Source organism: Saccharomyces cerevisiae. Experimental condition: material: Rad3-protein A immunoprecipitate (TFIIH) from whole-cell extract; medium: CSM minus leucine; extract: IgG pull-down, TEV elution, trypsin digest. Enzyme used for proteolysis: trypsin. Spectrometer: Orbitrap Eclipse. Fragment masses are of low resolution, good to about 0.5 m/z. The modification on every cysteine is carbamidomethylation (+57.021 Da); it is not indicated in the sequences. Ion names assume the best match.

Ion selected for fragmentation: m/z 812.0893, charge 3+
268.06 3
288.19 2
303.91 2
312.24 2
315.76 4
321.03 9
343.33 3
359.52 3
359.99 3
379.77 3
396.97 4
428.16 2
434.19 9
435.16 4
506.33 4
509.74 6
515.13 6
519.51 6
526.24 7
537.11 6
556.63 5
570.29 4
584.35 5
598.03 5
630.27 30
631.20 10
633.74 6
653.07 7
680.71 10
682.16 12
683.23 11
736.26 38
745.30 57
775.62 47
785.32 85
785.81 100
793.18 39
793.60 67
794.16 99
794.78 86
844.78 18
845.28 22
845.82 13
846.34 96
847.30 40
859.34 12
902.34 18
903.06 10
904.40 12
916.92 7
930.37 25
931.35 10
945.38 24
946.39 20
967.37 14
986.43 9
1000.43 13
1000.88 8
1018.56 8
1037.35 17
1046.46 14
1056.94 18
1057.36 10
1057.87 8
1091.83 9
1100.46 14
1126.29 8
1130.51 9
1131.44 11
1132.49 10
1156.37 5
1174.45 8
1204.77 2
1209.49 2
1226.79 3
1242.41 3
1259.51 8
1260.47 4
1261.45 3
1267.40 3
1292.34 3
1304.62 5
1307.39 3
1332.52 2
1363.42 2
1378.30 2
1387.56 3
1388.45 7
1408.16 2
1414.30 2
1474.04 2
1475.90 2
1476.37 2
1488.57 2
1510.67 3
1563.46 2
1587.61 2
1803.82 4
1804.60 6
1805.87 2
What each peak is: {"745.30": "y7+", "846.34": "y15++", "967.37": "y17++ +KI", "845.28": "b14++", "1130.51": "b20++", "526.24": "y5-NH3+", "682.16": "y18-H2O+++", "630.27": "y6+ or b5+", "903.06": "y16++ or b15++"}
Sequence: LQMEKIDEAIELFEDSAILAR
Match probability: 40%
Observed mass: 2433.246 Da